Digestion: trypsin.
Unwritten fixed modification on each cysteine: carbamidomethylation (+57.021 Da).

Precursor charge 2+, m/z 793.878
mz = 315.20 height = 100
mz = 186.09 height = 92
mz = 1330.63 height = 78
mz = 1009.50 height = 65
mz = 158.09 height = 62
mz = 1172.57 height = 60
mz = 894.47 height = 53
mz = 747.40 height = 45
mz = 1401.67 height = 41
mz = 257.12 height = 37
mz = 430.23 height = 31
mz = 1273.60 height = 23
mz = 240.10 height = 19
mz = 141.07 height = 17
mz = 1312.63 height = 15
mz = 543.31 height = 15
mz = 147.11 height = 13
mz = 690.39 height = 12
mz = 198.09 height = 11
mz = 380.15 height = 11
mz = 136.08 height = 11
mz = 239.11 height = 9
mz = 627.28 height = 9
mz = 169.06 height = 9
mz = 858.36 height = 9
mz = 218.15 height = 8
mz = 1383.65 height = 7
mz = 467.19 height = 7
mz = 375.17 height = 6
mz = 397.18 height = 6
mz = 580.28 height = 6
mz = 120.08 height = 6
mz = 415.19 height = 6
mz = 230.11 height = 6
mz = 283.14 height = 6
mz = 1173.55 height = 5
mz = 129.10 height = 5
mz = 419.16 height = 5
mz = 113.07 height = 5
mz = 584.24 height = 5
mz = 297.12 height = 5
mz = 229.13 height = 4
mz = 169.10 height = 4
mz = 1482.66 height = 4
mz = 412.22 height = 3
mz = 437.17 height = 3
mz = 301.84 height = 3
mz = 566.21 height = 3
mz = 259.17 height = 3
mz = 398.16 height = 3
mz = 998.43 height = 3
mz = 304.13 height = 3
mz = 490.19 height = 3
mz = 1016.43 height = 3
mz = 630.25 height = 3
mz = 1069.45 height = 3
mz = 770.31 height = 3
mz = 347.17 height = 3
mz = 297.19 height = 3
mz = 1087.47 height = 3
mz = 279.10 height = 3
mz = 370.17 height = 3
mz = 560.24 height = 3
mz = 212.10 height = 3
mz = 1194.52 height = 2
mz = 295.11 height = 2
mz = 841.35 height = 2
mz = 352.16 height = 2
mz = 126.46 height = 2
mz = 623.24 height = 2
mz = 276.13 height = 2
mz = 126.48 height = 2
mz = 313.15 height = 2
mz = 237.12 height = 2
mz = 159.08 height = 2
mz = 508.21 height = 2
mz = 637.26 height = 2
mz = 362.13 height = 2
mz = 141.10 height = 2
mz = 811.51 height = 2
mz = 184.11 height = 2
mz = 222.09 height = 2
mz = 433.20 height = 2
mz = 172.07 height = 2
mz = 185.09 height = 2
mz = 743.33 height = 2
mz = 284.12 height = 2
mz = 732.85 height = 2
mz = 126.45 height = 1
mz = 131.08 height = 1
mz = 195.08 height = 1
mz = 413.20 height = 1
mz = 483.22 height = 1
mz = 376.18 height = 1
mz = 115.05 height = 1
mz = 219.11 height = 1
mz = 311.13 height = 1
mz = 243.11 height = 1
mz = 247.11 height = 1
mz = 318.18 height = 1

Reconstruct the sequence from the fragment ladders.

Given a precursor m/z of 793.878 and a charge of 2+, the neutral mass equals 1585.741 Da.

y-ion ladder, read starting at the C-terminus, from H2O plus a proton (19.018):
y1 147.11: +128.09 = K
y2 218.15: +71.04 = A
y3 315.20: +97.05 = P
y4 430.23: +115.03 = D
y5 543.31: +113.08 = L/I
y6 690.39: +147.08 = F
y7 747.40: +57.01 = G
y8 894.47: +147.07 = F
y9 1009.50: +115.03 = D
y10 1172.57: +163.07 = Y
y11 1273.60: +101.03 = T
y12 1330.63: +57.03 = G
y13 1401.67: +71.04 = A
From the last y ion to the intact peptide (MH+): 185.08 = tentatively A + N, or G + Q, order unknown

b-ion series, N-terminus onward, starting at 1.007 (a proton):
b2 186.09: +185.08 = tentatively A + N, or G + Q, order unknown
b3 257.12: +71.03 = A
b5 415.19: +158.07 = tentatively A + S, or G + T, order unknown

Result: <gap 185.08>AGTYDFGFLDPAK, incomplete where a mass is shown. Read L as L or I.

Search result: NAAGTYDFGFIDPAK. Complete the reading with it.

- NA: calculated 185.080, observed 185.08
Its calculated mass is 1585.741 Da, and the precursor gives 1585.741.

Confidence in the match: 0.99
Identified fragments: 147.11 = y1 +K, 218.15 = y2 +A, 315.20 = y3 +P, 430.23 = y4 +D, 543.31 = y5 +I, 690.39 = y6 +F, 747.40 = y7 +G, 894.47 = y8 +F, 1009.50 = y9 +D, 1172.57 = y10 +Y, 1273.60 = y11 +T, 1330.63 = y12 +G, 1401.67 = y13 +A, 186.09 = b2 +NA, 257.12 = b3 +A, 415.19 = b5 +GT, 129.10 = y1-H2O, 297.19 = y3-H2O, 412.22 = y4-H2O, 413.20 = y4-NH3, 1312.63 = y12-H2O, 1383.65 = y13-H2O, 169.06 = b2-NH3, 239.11 = b3-H2O, 240.10 = b3-NH3, 297.12 = b4-NH3, 397.18 = b5-H2O, 398.16 = b5-NH3, 560.24 = b6-H2O, 158.09 = a2, 229.13 = a3, 131.08 = internal-GT-CO, 141.07 = internal-GT-H2O, 141.10 = internal-PA-CO, 159.08 = internal-GT, 169.10 = internal-PA, 212.10 = internal-AGT-H2O, 230.11 = internal-AGT, 279.10 = internal-YD, 284.12 = internal-DPA, 352.16 = internal-FGF, 437.17 = internal-GTYD, 467.19 = internal-DFGF, 120.08 = F immonium, 136.08 = Y immonium